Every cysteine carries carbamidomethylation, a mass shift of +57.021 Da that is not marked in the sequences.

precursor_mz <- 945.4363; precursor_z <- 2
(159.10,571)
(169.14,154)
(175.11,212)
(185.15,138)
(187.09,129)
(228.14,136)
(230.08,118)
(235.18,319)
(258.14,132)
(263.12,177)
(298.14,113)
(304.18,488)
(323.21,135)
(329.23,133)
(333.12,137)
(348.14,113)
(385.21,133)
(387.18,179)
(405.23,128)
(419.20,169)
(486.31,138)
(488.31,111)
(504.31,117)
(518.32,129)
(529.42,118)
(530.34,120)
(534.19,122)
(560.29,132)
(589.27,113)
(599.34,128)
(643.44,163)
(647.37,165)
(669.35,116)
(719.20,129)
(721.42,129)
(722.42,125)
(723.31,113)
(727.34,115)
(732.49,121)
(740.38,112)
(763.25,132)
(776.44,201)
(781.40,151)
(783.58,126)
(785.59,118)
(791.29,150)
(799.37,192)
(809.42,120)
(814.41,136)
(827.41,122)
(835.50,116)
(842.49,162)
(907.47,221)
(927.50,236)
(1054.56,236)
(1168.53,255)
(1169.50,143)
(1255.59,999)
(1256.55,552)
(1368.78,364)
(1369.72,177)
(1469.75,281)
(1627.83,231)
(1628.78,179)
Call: VYGTTISNFMELDDER
Est. probability: 99%
Modifications: none
Formula: C81H124N20O30S
Precursor mass error: +3.6 ppm
Matched intensity: 49%
Bonds covered: 13 of 15
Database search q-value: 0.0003
Measured neutral mass: 1888.858 Da
Residues the ladder does not order: V1-Y2, G3-T4
Ion assignments:
y10: 1255.59
y10 M+1: 1256.55
y2: 304.18
y11: 1368.78
a2: 235.18
y12: 1469.75
y9: 1168.53
y8: 1054.56
y14: 1627.83
y7: 907.47
y1: 175.11
y6: 776.44
y14 M+1: 1628.78
b2: 263.12
y11 M+1: 1369.72
y3: 419.20
y5: 647.37
y9 M+1: 1169.50
y14(2+): 814.41
b7: 722.42
y4: 534.19
b5-H2O: 504.31

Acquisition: Source species: Trypanosoma brucei. Sample conditions: strain: procyclic form 29-13; material: mitochondrial extract; extract: streptavidin pulldown of biotinylated proteins; genotype: RESC8-TurboID, RESC14 RNAi. Digested with trypsin. These are HCD spectra acquired on Orbitrap Fusion Lumos. MS2 resolution: low (0.5 m/z tolerance).